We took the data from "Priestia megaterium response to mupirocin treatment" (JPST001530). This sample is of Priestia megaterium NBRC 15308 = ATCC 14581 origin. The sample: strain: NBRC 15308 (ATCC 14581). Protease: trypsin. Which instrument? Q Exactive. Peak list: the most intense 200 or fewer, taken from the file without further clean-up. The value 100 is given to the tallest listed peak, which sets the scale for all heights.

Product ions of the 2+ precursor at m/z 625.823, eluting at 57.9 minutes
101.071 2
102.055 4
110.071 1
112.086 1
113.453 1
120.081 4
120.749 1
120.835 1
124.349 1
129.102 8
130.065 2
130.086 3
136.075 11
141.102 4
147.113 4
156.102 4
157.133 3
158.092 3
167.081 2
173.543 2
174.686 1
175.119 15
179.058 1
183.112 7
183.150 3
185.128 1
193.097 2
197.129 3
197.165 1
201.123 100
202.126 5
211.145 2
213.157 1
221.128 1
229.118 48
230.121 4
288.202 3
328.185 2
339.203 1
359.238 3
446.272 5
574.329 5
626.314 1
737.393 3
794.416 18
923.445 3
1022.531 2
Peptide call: DIVEGYQSALR
Reliability: 99%
Theoretical neutral mass: 1249.6303 Da
Share of listed intensity explained: 78%
Precursor neutral mass: 1249.631 Da
Residues whose order the peaks leave open: D1-I2
Fragment ions: 175.119 is y1, 288.202 is y2, 359.238 is y3, 446.272 is y4, 574.329 is y5, 737.393 is y6, 794.416 is y7, 1022.531 is y9, 229.118 is b2, 328.185 is b3, 158.092 is y1-NH3, 201.123 is a2, 157.133 is int(AL-CO), 185.128 is int(AL), 101.071 is Imm-Q, 102.055 is Imm-E, 112.086 is Imm-R-NH3, 136.075 is Imm-Y, 202.126 is a2 13C, 230.121 is b2 13C